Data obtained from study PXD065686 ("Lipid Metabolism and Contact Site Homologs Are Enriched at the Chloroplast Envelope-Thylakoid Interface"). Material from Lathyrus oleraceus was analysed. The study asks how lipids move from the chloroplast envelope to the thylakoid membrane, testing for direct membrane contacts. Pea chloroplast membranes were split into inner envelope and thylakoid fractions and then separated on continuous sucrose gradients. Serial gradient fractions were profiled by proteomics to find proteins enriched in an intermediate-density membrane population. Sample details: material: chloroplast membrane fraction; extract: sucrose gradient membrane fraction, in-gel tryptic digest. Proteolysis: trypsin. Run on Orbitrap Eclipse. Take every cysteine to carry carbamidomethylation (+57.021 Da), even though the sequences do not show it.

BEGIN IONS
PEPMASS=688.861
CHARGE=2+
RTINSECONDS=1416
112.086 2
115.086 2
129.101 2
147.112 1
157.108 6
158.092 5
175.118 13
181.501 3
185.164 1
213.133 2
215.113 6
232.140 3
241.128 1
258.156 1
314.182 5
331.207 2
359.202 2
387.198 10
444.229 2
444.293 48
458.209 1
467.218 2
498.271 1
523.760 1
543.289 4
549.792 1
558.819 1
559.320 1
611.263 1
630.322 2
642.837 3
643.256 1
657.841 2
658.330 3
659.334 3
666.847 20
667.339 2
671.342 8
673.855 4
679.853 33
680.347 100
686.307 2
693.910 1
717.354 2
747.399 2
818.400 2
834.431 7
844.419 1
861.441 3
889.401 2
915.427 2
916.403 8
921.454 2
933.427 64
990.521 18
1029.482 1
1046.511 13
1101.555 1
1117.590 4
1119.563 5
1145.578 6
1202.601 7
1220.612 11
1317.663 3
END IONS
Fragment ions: y1 (175.118) | y2 (232.140) | y3 (331.207) | y4 (444.293) | y5 (559.320) | y7 (747.399) | y8 (834.431) | y10 (990.521) | y11 (1119.563) | y12 (1220.612) | b2 (258.156) | b3 (387.198) | b5 (543.289) | b6 (630.322) | b7 (717.354) | b8 (818.400) | b9 (933.427) | b9²⁺ (467.218) | b10 (1046.511) | b10²⁺ (523.760) | b11 (1145.578) | b12 (1202.601) | y1-H2O (157.108) | y1-NH3 (158.092) | y2-NH3 (215.113) | y3-NH3 (314.182) | y11-H2O (1101.555) | b2-NH3 (241.128) | b9-NH3 (916.403) | b9-H2O²⁺ (458.209) | b10-NH3 (1029.482) | a3 (359.202) | a11 (1117.590) | parent-H2O²⁺ (679.853) | parent-NH3²⁺ (680.347) | immonium R-NH3 (112.086)
Peptide candidates:
1. RTEGVSSTDIVGR (very high)
Modified residues: none; Molecular formula: C55H97N19O22; Matched intensity: 84%; Bond coverage: 11 of 12; Measured neutral mass: 1375.707 Da